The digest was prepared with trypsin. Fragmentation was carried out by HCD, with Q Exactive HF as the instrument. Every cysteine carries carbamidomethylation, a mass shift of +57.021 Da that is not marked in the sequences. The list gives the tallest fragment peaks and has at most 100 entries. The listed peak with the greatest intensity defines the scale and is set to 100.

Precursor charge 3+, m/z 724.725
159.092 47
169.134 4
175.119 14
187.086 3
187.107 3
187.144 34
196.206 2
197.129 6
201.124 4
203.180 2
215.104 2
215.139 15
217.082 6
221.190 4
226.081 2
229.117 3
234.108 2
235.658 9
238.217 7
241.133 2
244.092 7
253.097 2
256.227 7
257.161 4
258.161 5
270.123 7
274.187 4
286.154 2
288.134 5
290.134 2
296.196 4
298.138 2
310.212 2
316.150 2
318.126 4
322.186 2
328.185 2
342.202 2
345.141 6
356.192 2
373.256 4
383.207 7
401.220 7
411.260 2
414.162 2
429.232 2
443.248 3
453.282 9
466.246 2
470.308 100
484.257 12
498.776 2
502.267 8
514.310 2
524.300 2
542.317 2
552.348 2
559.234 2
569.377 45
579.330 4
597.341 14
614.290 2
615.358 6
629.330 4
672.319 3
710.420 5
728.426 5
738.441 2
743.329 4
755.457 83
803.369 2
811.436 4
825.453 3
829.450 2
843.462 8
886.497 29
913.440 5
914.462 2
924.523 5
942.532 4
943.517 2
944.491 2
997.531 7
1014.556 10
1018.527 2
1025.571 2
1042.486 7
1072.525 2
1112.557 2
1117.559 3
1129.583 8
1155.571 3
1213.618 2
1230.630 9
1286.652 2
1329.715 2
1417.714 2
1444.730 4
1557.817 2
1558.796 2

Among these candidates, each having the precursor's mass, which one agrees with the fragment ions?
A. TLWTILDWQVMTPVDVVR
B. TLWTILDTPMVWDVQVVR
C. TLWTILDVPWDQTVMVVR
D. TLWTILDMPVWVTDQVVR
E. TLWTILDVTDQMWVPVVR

E. The b and y ion matches total 12 for A, 13 for B, 14 for C, 12 for D and 20 for E.

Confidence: secure
Annotated peaks:
470.308: y4
755.457: y6
159.092: Imm-W
569.377: y5
187.144: a2
886.497: y7
215.139: b2
597.341: b5-H2O
175.119: y1
484.257: b4-H2O
1014.556: y8
235.658: y4++
453.282: y4-NH3
1230.630: y10
1129.583: y9
843.462: b7
502.267: b4
244.092: int. DQ
383.207: b3-H2O
997.531: y8-NH3
270.123: int. WT-H2O
401.220: b3
345.141: int. TDQ
217.082: int. TD
197.129: b2-H2O
258.161: int. WV-CO
288.134: int. WT
710.420: b6-H2O
924.523: b8-H2O
274.187: y2
1444.730: y12
942.532: b8
373.256: y3
318.126: int. MW
201.124: int. VT
296.196: int. VPV
257.161: y2-NH3
229.117: int. LD
187.107: int. DV-CO
825.453: b7-H2O
443.248: int. TILD
290.134: int. MW-CO
316.150: int. DVT
1557.817: y13
215.104: int. DV
1025.571: b9-H2O
342.202: int. ILD
298.138: int. DVT-H2O
286.154: int. WV
429.232: int. LDVT
1112.557: y9-NH3
552.348: y5-NH3
1417.714: b12
328.185: int. LDV
1286.652: b11